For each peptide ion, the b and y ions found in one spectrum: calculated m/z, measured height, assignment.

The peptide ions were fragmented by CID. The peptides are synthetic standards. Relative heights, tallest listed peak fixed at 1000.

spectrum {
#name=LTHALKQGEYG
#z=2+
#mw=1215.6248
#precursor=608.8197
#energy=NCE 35
239.103 | 100 (y2); 352.198 | 90 (b3); 423.235 | 110 (b4); 425.167 | 10 (y4)
489.772 | 80 (b9++); 501.754 | 1000 (y9++); 536.319 | 180 (b5); 552.278 | 80 (y10++)
553.225 | 80 (y5); 571.304 | 390 (b10++); 664.414 | 30 (b6); 681.320 | 160 (y6)
792.473 | 30 (b7); 794.404 | 210 (y7); 849.494 | 20 (b8); 865.441 | 200 (y8)
978.537 | 140 (b9); 1002.500 | 30 (y9)
}

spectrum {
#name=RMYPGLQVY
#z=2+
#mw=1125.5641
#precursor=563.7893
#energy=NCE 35
182.081 | 50 (y1); 281.150 | 80 (y2); 359.689 | 20 (b6++); 409.208 | 40 (y3)
423.718 | 120 (b7++); 451.212 | 190 (b3); 473.252 | 1000 (b8++); 676.366 | 160 (y6)
718.370 | 60 (b6); 846.429 | 210 (b7); 945.497 | 160 (b8)
}

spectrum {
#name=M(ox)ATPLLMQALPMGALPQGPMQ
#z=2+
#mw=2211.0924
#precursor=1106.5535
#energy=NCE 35
375.170 | 20 (y3); 432.191 | 30 (y4); 530.264 | 20 (b5); 643.348 | 30 (b6)
657.302 | 580 (y6); 770.387 | 130 (y7); 774.389 | 10 (b7); 898.445 | 60 (y9)
902.447 | 50 (b8); 973.485 | 110 (b9); 1029.486 | 50 (y10); 1086.569 | 830 (b10)
1126.538 | 1000 (y11); 1183.621 | 10 (b11); 1239.622 | 70 (y12); 1310.660 | 20 (y13)
1314.662 | 40 (b12); 1371.683 | 20 (b13); 1438.718 | 20 (y14); 1442.720 | 70 (b14)
1555.804 | 420 (b15); 1569.759 | 10 (y15); 1652.857 | 10 (b16); 1780.916 | 30 (b17)
1837.937 | 20 (b18); 1892.979 | 20 (y18)
}

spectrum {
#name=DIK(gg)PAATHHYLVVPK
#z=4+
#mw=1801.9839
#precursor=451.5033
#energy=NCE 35
229.118 | 70 (b2); 236.132 | 100 (b3++); 244.166 | 50 (y2); 320.177 | 20 (b5++)
331.527 | 10 (y8+++); 343.234 | 30 (y3); 359.729 | 20 (y6++); 365.210 | 30 (y9+++)
388.889 | 30 (y10+++); 416.876 | 20 (b10+++); 428.258 | 60 (y7++); 442.302 | 170 (y4)
444.919 | 720 (y12+++); 471.256 | 100 (b3); 487.593 | 30 (b12+++); 496.787 | 50 (y8++)
520.616 | 20 (b13+++); 525.632 | 1000 (y13+++); 543.278 | 40 (b9++); 547.311 | 110 (y9++)
552.967 | 10 (b14+++); 555.386 | 20 (y5); 563.326 | 130 (y14+++); 568.309 | 30 (b4)
582.830 | 160 (y10++); 618.348 | 50 (y11++); 624.810 | 50 (b10++); 666.875 | 480 (y12++)
681.352 | 20 (b11++); 718.450 | 10 (y6); 730.886 | 10 (b12++); 780.420 | 20 (b13++)
}

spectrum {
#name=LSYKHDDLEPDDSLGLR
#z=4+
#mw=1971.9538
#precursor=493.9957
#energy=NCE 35
173.116 | 10 (y3++); 175.119 | 20 (y1); 201.123 | 10 (b2); 229.658 | 40 (y4++)
273.174 | 30 (y5++); 288.203 | 50 (y2); 330.687 | 20 (y6++); 345.224 | 1000 (y3)
372.687 | 60 (b6++); 388.201 | 10 (y7++); 430.201 | 20 (b7++); 436.727 | 80 (y8++)
438.538 | 60 (b11+++); 458.309 | 180 (y4); 476.881 | 140 (b12+++); 486.743 | 20 (b8++)
505.891 | 200 (b13+++); 543.586 | 380 (b14+++); 545.341 | 50 (y5); 551.264 | 210 (b9++)
557.791 | 10 (y10++); 562.593 | 90 (b15+++); 591.620 | 40 (y15+++); 599.791 | 10 (b10++)
600.288 | 20 (b16+++); 620.630 | 20 (y16+++); 657.304 | 110 (b11++); 660.367 | 30 (y6)
714.818 | 220 (b12++); 758.334 | 660 (b13++); 775.394 | 20 (y7); 814.876 | 10 (b14++)
}

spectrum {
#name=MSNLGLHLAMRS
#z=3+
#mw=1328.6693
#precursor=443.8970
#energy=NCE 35
219.080 | 110 (b2); 262.151 | 10 (y2); 333.123 | 40 (b3); 357.689 | 130 (y6++)
377.189 | 30 (b7++); 393.191 | 20 (y3); 414.231 | 30 (y7++); 433.731 | 20 (b8++)
464.229 | 70 (y4); 499.284 | 160 (y9++); 503.228 | 10 (b5); 556.306 | 520 (y10++)
577.313 | 70 (y5); 599.822 | 1000 (y11++); 714.372 | 30 (y6); 884.477 | 10 (y8)
}

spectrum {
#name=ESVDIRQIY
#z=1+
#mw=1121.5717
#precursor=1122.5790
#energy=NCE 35
579.325 | 30 (y4); 692.409 | 1000 (y5); 700.362 | 50 (b6); 807.436 | 20 (y6)
828.421 | 30 (b7); 906.504 | 10 (y7); 941.505 | 70 (b8); 993.536 | 100 (y8)
}

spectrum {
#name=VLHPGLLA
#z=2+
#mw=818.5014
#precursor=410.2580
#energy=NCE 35
203.139 | 120 (y2); 213.160 | 30 (b2); 309.192 | 10 (b6++); 350.219 | 150 (b3)
365.734 | 1000 (b7++); 470.297 | 170 (y5); 607.356 | 70 (y6); 617.377 | 370 (b6)
720.440 | 20 (y7); 730.461 | 430 (b7)
}

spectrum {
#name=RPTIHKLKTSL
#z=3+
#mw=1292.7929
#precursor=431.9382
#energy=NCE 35
132.102 | 17 (y1); 219.134 | 17 (y2); 303.180 | 67 (b5++); 345.231 | 67 (y6++)
355.209 | 17 (b3); 367.227 | 183 (b6++); 413.761 | 150 (y7++); 423.769 | 67 (b7++)
448.277 | 33 (y4); 468.293 | 117 (b4); 487.817 | 50 (b8++); 520.827 | 50 (y9++)
538.340 | 1000 (b9++); 561.361 | 133 (y5); 569.353 | 17 (y10++); 581.856 | 50 (b10++)
605.352 | 117 (b5); 689.456 | 83 (y6)
}